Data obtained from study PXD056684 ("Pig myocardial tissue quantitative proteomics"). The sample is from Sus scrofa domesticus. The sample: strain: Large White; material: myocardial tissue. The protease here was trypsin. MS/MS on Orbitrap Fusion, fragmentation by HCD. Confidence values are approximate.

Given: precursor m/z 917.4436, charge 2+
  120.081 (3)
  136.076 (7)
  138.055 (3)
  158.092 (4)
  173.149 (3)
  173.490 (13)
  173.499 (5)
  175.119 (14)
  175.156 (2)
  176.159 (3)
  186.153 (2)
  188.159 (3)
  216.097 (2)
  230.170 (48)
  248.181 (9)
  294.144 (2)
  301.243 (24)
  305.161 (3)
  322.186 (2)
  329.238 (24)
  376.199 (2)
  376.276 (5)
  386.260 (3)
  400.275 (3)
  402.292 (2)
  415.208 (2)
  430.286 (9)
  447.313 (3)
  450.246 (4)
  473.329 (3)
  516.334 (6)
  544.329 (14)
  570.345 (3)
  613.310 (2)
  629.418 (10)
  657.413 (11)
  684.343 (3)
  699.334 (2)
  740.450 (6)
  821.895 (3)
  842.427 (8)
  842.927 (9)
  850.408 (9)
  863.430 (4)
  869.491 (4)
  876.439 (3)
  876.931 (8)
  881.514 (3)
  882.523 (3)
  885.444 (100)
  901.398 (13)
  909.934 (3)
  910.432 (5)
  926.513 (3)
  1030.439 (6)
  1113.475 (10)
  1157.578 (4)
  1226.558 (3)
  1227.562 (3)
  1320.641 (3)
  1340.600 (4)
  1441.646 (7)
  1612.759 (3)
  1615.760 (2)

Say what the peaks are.
175.12: y1 +R | 322.19: y2 +F | 450.25: y3 +Q | 613.31: y4 +Y | 684.34: y5 +A | 901.40: y7 +GC(+57.02) | 1030.44: y8 +E | 329.24: b1 +(+229.16)-V | 430.29: b2 +T | 544.33: b3 +N | 657.41: b4 +L | 158.09: y1-NH3 | 305.16: y2-NH3 | 1113.48: y9-CH4SO | 1226.56: y10-CH4SO | 1340.60: y11-CH4SO | 1441.65: y12-CH4SO | 740.45: b5-CH4SO | 869.49: b6-CH4SO | 926.51: b7-CH4SO | 1157.58: b9-CH4SO | 1320.64: b10-CH4SO | 301.24: a1 | 402.29: a2 | 516.33: a3 | 629.42: a4 | 885.44: precursor-CH4SO++ | 120.08: imm F | 136.08: imm Y | 230.17: cleaved tag | 1227.56: y10-CH4SO 13C

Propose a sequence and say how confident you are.
(+229.16)-VTNLM(+15.99)EGC(+57.02)AYQFR
Conf.: 99%

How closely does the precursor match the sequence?
The m/z should be 917.4449 in theory, so the error is -1.4 ppm.